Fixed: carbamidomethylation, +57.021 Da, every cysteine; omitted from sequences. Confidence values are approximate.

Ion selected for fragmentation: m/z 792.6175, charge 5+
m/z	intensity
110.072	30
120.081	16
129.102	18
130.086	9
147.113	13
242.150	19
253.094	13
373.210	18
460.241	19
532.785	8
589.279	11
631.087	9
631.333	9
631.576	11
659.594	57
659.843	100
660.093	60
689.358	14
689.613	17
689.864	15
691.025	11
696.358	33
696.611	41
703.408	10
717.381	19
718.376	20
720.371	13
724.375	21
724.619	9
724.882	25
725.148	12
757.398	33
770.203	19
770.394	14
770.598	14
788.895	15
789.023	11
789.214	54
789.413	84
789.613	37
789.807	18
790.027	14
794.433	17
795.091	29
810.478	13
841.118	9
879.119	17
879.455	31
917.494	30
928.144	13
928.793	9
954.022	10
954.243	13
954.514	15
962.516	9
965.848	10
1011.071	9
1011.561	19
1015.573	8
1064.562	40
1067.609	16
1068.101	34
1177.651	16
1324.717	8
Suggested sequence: LPNDSRVERRFHFSQSLTVIHDFLFSLKESPEK [90%]
Modified residues: none | Calculated mass: 3958.0490 Da | Error: +0.5 ppm | Intensity explained: 44% | Precursor neutral mass: 3958.051 Da | Residues the ladder does not order: L1-T18, S26-L27, P31-E32
Explained peaks:
  789.413 precursor-NH3(5+) M+1
  789.214 precursor-NH3(5+)
  1064.562 y9
  789.613 precursor-NH3(5+) M+2
  757.398 b19(3+)
  879.455 b22(3+) M+1
  110.072 Imm-H
  917.494 y8
  795.091 b20(3+)
  724.375 b18(3+)
  717.381 y6
  460.241 y4
  373.210 y3
  129.102 y1-H2O
  879.119 b22(3+)
  1177.651 y10
  120.081 Imm-F
  928.144 b23(3+)
  147.113 y1
  720.371 y12(2+)
  789.023 precursor-H2O(5+)
  589.279 y5
  965.848 b24(3+)
  130.086 y1-NH3
  532.785 y9(2+)
  1324.717 y11

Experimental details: Origin (species): Homo sapiens. Protease for the digest: trypsin. MS2 fragmentation method: HCD.